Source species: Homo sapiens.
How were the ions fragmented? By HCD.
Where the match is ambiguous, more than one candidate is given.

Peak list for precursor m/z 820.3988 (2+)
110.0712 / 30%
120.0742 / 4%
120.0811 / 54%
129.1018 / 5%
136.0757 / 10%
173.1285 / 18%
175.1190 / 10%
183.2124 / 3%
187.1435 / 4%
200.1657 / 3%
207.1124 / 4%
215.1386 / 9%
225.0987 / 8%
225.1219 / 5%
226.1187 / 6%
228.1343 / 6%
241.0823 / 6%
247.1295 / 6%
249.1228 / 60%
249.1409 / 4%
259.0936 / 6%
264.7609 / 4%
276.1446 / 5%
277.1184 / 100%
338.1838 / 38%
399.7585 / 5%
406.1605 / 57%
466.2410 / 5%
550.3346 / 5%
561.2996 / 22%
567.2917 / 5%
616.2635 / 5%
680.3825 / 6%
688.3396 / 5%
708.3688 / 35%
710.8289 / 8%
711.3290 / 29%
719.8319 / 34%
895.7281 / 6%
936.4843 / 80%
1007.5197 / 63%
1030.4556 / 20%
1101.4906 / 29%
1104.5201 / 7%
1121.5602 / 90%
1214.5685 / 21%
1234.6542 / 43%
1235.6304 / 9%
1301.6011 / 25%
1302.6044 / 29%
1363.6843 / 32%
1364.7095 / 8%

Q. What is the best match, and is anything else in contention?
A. FEELNADLFRGTLD (very high)

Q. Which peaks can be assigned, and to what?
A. 277.1184 -> b2+, 1121.5602 -> y10+, 936.4843 -> y8+, 1007.5197 -> y9+, 249.1228 -> a2+, 406.1605 -> b3+, 120.0811 -> imm. F, 1234.6542 -> y11+, 708.3688 -> y6+, 1363.6843 -> y12+, 561.2996 -> y5+, 215.1386 -> int TL, 228.1343 -> int LN, 247.1295 -> y2+, 259.0936 -> int EE, 241.0823 -> int EE-H2O, 616.2635 -> b5-NH3+, 688.3396 -> b12-H2O++, 187.1435 -> int TL-CO

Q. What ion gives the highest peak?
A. The signal at m/z 277.1184 corresponds to b2+, namely the first 2 residues (FE), charge 1+.

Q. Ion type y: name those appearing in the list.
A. y2, y5, y6, y8, y9, y10, y11 and y12.

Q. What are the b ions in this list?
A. b2 and b3.